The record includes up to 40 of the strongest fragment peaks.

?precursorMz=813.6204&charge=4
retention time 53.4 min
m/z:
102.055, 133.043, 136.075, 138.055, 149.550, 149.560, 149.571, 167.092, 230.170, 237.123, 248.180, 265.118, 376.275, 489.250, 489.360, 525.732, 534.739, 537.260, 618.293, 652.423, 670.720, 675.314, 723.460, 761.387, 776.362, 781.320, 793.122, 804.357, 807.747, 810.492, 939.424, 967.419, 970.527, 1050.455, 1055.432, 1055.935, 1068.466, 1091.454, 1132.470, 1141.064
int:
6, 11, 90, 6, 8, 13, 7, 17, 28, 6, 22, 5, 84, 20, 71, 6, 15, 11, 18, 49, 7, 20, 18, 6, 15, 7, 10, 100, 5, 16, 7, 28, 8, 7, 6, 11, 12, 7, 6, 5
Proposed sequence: (tmt)-SGDEGEYTC(cam)TASNEH(cam)GQATC(cam)SAYLK(tmt)
Chance of being right: 70%
Observed mass: 3250.452 Da
Peak labels:
376.275 → y1
489.360 → y2
652.423 → y3
723.460 → y4
810.492 → y5
970.527 → y6
761.387 → y11++
489.250 → b3
618.293 → b4
675.314 → b5
804.357 → b6
967.419 → b7
1068.466 → b8
1055.432 → b17++
1050.455 → b8-H2O
1132.470 → b19-H2O++
776.362 → a6
939.424 → a7
237.123 → internal YT-CO
265.118 → internal YT
102.055 → imm(E)
133.043 → imm(C(cam))
136.075 → imm(Y)
230.170 → intact tag
1055.935 → b17++ 13C

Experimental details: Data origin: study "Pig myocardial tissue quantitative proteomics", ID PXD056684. The material is from Sus scrofa domesticus. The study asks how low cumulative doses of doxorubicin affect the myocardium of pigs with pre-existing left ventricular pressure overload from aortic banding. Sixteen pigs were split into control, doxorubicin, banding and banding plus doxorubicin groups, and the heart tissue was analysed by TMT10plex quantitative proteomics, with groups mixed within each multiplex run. Sample conditions: strain: Large White; material: myocardial tissue. For digestion, trypsin was used. Spectra were recorded on Orbitrap Fusion using HCD fragmentation.